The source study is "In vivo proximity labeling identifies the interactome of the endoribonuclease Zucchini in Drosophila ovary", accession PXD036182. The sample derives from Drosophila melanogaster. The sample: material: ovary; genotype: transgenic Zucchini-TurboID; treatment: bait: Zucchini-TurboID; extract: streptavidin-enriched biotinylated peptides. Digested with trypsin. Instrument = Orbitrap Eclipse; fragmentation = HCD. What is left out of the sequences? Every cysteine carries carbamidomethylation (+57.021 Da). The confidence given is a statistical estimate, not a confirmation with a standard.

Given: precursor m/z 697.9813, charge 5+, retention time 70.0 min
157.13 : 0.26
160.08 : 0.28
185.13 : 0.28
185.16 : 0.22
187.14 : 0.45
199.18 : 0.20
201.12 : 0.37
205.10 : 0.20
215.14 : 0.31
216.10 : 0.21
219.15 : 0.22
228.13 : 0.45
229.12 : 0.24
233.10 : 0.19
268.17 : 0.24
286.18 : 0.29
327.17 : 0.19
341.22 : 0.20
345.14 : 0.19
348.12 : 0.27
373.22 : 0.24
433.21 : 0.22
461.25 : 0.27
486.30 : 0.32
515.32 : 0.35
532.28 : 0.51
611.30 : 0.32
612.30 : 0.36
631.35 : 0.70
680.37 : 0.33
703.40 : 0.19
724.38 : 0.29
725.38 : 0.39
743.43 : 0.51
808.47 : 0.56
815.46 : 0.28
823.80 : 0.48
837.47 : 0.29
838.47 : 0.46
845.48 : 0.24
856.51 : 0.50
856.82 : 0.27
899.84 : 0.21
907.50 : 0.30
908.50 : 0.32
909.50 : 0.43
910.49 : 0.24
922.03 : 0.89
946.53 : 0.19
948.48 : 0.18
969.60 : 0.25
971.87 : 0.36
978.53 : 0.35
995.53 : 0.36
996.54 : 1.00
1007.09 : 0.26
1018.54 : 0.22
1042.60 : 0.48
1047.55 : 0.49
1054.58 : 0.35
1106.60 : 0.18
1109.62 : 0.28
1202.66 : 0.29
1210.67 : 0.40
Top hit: MTDIITNEVSGADLKQLVNKLALDSIAKDIEK
Match probability: 90%
Formula: C151H261N39O52S
Theoretical neutral mass: 3484.8699 Da
Precursor error: +0.1 ppm
Bond coverage: 9 of 31
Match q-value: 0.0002
Protein match: Small ribosomal subunit protein eS1 (RpS3A, P55830)
Protein positions: 171-202
Species: Drosophila melanogaster
Measured neutral mass: 3484.870 Da
Order not shown by the fragments: M1-T2, I4-N7, S10-K20, A22-L23, D24-I26, A27-K32
Ion assignments:
205.10	a2
233.10	b2
348.12	b3
703.40	y6
724.38	b20^3
823.80	y23^3
856.82	y24^3
899.84	y25^3
1018.54	y9
1202.66	y11
Probable second peptide in the scan: AITLSALIYCLR, charge 2, m/z 697.40; its peaks: b2 185.13, b3 286.18, y4 611.30, y6 837.47, y7 908.50, y8 995.53